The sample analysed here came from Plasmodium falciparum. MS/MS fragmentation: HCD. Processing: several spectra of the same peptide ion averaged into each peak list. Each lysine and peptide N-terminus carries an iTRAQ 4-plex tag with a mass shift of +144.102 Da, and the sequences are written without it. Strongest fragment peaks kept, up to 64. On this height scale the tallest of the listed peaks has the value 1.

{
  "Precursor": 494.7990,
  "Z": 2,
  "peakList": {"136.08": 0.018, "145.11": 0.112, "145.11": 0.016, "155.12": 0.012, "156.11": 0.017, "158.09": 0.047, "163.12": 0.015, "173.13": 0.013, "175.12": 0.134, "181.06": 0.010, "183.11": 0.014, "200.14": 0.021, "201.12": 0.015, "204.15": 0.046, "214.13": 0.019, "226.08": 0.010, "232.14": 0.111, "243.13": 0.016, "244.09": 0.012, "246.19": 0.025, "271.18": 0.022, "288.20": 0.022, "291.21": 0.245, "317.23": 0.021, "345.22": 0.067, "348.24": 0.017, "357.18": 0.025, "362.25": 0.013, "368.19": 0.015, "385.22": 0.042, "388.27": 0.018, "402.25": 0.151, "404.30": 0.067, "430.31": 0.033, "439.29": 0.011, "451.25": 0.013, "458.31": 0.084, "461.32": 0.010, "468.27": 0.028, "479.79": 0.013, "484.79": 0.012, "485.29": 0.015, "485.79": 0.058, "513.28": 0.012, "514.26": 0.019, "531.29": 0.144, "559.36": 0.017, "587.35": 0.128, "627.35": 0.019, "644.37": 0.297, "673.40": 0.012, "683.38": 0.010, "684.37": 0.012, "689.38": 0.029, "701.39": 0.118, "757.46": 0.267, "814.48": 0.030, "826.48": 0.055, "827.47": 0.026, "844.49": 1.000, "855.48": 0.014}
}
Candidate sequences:
  SILENLR (very strong)
Elemental formula: C40[13C]3H77N12[15N]O13
Intensity explained: 54%
What each peak is:
  175.12 y1
  288.20 y2
  402.25 y3
  531.29 y4
  644.37 y5
  757.46 y6
  232.14 b1
  345.22 b2
  458.31 b3
  587.35 b4
  701.39 b5
  814.48 b6
  158.09 y1-NH3
  271.18 y2-NH3
  385.22 y3-NH3
  513.28 y4-H2O
  514.26 y4-NH3
  627.35 y5-NH3
  683.38 b5-H2O
  684.37 b5-NH3
  204.15 a1
  317.23 a2
  430.31 a3
  559.36 a4
  673.40 a5
  485.79 precursor-H2O²⁺
  226.08 int(EN-H2O)
  243.13 int(LE)
  244.09 int(EN)
  357.18 int(LEN)
  145.11 cleaved tag